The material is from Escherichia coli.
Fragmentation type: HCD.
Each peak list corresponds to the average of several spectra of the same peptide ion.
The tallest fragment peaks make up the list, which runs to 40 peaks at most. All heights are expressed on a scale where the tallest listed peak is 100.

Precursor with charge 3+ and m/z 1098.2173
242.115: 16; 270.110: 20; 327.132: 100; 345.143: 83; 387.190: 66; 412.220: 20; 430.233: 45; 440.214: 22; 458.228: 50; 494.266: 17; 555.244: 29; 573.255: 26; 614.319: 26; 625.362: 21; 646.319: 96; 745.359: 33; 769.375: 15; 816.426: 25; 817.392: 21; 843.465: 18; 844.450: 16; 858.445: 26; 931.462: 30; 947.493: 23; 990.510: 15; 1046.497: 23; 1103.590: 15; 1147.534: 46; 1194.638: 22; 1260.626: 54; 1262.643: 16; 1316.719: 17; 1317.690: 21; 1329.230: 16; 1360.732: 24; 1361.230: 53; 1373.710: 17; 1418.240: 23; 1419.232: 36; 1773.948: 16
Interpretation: YGQVATWLALPLSEFDQIITDDGLPESASR
How sure: good, 90%
Also possible: none
Modified residues: none
Monoisotopic mass: 3291.6299 Da
Share of listed intensity explained: 26%
Cleavages seen: 9 of 29
Organism: Escherichia coli
Order taken from the database: Y1-A9, P11-Q17, G23-L24, P25-R30
Ions assigned:
- y6, 646.319
- y8, 816.426
- y9, 931.462
- b9, 990.510
- y10, 1046.497
- b10, 1103.590
- y11, 1147.534
- y12, 1260.626
- y13, 1373.710